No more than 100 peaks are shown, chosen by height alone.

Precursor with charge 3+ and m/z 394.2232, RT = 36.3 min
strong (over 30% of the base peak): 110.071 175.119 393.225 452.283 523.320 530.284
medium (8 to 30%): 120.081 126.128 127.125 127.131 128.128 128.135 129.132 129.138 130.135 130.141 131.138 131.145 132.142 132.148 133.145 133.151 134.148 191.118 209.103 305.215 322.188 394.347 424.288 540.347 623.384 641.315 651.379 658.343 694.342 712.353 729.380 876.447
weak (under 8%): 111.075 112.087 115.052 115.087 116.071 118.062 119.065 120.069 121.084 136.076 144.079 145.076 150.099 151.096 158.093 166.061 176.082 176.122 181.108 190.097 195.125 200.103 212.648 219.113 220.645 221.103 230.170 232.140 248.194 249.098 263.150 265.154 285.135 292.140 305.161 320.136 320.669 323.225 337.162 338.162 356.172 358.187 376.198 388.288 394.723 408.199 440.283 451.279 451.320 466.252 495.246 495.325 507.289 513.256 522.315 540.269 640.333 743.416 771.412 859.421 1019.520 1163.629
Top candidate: [+304.2071]-FAQHAFR (firm, 98%)
Chemical formula: C49[13C]7H82N14[15N]2O12
Monoisotopic mass: 1179.6474 Da
Precursor error: +0.3 ppm
Intensity explained: 78%
Order taken from the database: H4-A5
Peak annotations: 110.07 -> imm. H; 111.08 -> imm. H 13C; 112.09 -> imm. R-NH3; 120.08 -> imm. F; 121.08 -> imm. F 13C; 126.13 -> reporter; 127.13 -> reporter; 127.13 -> reporter; 128.13 -> reporter; 128.14 -> reporter; 129.13 -> reporter; 129.14 -> reporter; 130.14 -> reporter; 130.14 -> reporter; 131.14 -> reporter; 131.15 -> reporter; 132.14 -> reporter; 132.15 -> reporter; 133.15 -> reporter; 133.15 -> reporter; 134.15 -> reporter; 158.09 -> y1-NH3; 175.12 -> y1; 176.12 -> y1 13C; 181.11 -> internal HA-CO; 191.12 -> internal AF-CO; 200.10 -> internal AQ; 209.10 -> internal HA; 219.11 -> internal AF; 305.16 -> y2-NH3; 305.22 -> whole tag; 322.19 -> y2; 337.16 -> internal AQH; 356.17 -> internal HAF; 376.20 -> y3-NH3; 408.20 -> internal AQHA; 424.29 -> a1; 452.28 -> b1; 495.33 -> a2; 513.26 -> y4-NH3; 523.32 -> b2; 530.28 -> y4; 623.38 -> a3; 641.32 -> y5-NH3; 651.38 -> b3; 658.34 -> y5; 712.35 -> y6-NH3; 729.38 -> y6; 771.41 -> b4-NH3

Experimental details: Sample origin: Rattus norvegicus. Experimental condition: material: hippocampus; time: young adult (8 weeks old at start); tmt mix: ethanol gavage and water gavage rats; fraction: 11. The peptides result from digestion with trypsin. Measured on Q Exactive HF.